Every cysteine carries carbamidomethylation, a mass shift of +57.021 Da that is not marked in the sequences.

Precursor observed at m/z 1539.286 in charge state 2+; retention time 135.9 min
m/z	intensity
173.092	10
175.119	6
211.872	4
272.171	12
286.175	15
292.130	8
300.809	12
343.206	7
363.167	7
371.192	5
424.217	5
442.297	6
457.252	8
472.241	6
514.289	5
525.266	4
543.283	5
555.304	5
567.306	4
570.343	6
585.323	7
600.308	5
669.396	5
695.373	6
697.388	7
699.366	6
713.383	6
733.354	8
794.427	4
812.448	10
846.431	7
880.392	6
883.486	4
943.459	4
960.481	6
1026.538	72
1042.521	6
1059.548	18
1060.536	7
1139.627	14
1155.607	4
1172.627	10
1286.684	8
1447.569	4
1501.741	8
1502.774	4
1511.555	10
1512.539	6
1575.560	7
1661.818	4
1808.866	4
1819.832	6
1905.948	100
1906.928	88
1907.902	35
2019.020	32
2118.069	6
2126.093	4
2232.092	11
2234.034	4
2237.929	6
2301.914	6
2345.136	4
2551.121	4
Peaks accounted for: 175.119 y1, 272.171 y2, 292.130 b2, 343.206 y3, 363.167 b3, 371.192 int(LGAE), 457.252 y4, 570.343 y5, 669.396 y6, 733.354 b7, 846.431 b8, 943.459 b9-NH3, 960.481 b9, 1026.538 y9, 1042.521 b10-NH3, 1059.548 b10, 1139.627 y10, 1155.607 b11-NH3, 1172.627 b11, 1286.684 y11, 1661.818 y14, 1808.866 y15, 1905.948 y16, 2019.020 y17, 2118.069 y18, 2232.092 y19
Top hit: YQALGAELNVLPFCSQFIPMEVINAPR (confidence 99%)
Modifications: only the fixed ones
Molecular formula: C140H217N35O39S2
Theoretical neutral mass: 3076.5514 Da
Cleavages seen: 18 of 26
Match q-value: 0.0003
Observed mass: 3076.557 Da
Order taken from the database: Y1-Q2, L4-E7, C14-Q16, P19-E21

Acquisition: The sample comes from Rattus norvegicus. The digestion used trypsin. The measurements used Q Exactive as the mass spectrometer and HCD for fragmentation.